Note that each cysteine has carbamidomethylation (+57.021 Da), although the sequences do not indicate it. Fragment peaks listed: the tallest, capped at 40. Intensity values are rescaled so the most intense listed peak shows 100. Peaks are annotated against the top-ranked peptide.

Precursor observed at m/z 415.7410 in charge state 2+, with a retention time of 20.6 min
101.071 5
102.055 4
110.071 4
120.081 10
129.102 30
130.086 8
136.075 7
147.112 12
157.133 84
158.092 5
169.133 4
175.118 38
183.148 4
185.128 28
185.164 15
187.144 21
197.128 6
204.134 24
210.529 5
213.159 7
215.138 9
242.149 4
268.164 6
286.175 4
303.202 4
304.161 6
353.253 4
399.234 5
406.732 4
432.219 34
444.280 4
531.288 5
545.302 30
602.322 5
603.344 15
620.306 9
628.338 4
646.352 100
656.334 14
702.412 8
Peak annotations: y1 175.118, y2 304.161, y3 432.219, y4 545.302, y5 646.352, b2 185.128, b3 286.175, y1-17 158.092, y5-18 628.338, b3-18 268.164, a2 157.133, p-18^2 406.732, LT-28 internal 187.144, LT-18 internal 197.128, LT internal 215.138, IQ internal 242.149, Q immonium 101.071, E immonium 102.055
Possible identities:
1) ALTIQER (98%)
Elemental formula: C35H63N11O12 | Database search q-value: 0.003

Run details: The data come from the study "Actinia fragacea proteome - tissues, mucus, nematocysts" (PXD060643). Organism(s): Actinia fragacea. Conditions of this sample: material: nematocysts; extract: SDT buffer protein extract, trypsin digest. Proteolytic enzyme: trypsin. Instrument = Q Exactive HF.